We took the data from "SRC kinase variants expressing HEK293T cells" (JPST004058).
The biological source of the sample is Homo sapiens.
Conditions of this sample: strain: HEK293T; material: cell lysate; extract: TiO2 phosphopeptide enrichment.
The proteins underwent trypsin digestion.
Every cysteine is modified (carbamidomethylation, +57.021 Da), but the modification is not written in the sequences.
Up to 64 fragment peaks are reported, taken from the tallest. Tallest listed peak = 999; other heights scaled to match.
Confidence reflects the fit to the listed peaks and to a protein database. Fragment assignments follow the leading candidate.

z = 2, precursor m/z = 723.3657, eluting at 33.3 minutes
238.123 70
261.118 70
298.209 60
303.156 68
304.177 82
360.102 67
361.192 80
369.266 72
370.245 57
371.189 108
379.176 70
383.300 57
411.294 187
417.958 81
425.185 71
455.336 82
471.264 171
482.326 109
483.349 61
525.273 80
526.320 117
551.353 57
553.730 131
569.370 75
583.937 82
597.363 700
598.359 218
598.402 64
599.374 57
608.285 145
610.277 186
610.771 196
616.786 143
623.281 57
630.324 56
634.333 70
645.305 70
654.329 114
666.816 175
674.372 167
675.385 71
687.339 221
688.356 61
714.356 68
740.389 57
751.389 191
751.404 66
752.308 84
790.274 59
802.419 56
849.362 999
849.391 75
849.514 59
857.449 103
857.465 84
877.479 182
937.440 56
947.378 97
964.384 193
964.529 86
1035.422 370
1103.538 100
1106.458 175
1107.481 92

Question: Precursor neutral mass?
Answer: That works out to 1444.717 Da: (m/z − 1.00728) × 2.

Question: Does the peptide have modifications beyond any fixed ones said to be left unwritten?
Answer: Reportable modification: yes; phosphorylation on S10.

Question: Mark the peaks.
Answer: 471.264 [y4] | 752.308 [y7 +GGS(+79.97)] | 849.362 [y8 +P] | 425.185 [y8++] | 964.384 [y9 +D] | 1035.422 [y10 +A] | 1106.458 [y11 +A] | 553.730 [y11++] | 610.277 [y12++ +L] | 666.816 [y13++ +L] | 411.294 [b4] | 482.326 [b5 +A] | 597.363 [b6 +D] | 654.329 [y7-H3PO4] | 751.389 [y8-H3PO4] | 947.378 [y9-NH3] | 937.440 [y10-H3PO4] | 877.479 [b10-H3PO4] | 383.300 [a4] | 674.372 [prec-H3PO4++] | 714.356 [prec-H2O++] | 298.209 [internal LLA] | 371.189 [internal LAAD]

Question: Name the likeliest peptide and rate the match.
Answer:
  LLLAADPGGS(+79.97)PAQR: 0.99